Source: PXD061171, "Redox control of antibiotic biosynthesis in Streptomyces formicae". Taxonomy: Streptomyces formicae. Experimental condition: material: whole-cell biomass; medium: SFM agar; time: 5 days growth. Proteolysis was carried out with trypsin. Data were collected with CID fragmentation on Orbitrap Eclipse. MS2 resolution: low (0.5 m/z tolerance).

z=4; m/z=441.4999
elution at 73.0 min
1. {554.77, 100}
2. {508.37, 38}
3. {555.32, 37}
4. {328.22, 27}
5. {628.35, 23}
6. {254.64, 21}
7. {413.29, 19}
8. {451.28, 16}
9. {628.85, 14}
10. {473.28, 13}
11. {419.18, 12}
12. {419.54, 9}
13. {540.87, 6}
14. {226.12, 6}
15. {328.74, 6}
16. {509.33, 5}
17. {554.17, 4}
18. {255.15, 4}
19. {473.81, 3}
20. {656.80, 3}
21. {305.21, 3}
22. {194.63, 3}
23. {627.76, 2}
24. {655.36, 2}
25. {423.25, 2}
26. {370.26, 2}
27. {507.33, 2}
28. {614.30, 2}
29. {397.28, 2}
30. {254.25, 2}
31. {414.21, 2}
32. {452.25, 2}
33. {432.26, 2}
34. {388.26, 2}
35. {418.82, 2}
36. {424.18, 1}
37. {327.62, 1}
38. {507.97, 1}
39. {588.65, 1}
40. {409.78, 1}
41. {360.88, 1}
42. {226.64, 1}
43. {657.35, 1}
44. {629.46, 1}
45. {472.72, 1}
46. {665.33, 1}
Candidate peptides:
1. [TMTpro]-HFQDLYFGK[TMTpro] [confident, 99%]
Formula: C72[13C]14H125N15[15N]4O20; Mass error: +0.3 ppm; Backbone bonds with an ion: 4 of 8; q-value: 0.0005; Protein match: Putative secreted protease (KY5_3060c, A0A291Q939); Residues: 175-183; Precursor neutral mass: 1761.970 Da
Annotated peaks: 451.28 [y1]; 226.12 [y1²⁺]; 508.37 [y2]; 254.64 [y2²⁺]; 655.36 [y3]; 328.22 [y3²⁺]; 473.28 [b5²⁺]; 554.77 [b6²⁺]; 628.35 [b7²⁺]; 656.80 [b8²⁺]; 452.25 [y1 isotope]; 509.33 [y2 isotope]